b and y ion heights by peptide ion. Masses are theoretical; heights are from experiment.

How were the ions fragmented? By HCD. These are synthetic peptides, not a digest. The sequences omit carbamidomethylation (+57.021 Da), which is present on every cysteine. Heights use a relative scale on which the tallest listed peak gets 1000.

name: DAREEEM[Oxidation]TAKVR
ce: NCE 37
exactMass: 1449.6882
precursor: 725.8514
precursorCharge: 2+
mz|Relative|annotation
175.119|1000|y1
187.071|120|b2
274.187|120|y2
343.172|240|b3
402.282|80|y3
472.215|80|b4
473.319|360|y4
574.367|200|y5
601.258|200|b5
632.819|40|y10++
638.796|40|b11++
668.338|1000|y11++
721.403|80|y6
730.300|200|b6
850.445|40|y7
1049.420|80|b9
1108.530|40|y9
//

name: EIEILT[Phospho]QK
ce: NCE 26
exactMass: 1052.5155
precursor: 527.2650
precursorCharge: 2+
mz|Relative|annotation
147.113|570|y1
243.134|600|b2
275.171|270|y2
372.177|530|b3
456.185|850|y3
569.269|800|y4
682.354|600|y5
811.396|1000|y6
//

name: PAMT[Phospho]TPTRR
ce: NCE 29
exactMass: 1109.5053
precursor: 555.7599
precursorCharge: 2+
mz|Relative|annotation
169.097|750|b2
175.119|970|y1
300.138|290|b3
315.688|270|y5++
471.715|210|y7++
529.320|1000|y4
630.368|870|y5
811.382|200|y6
936.401|240|b8
//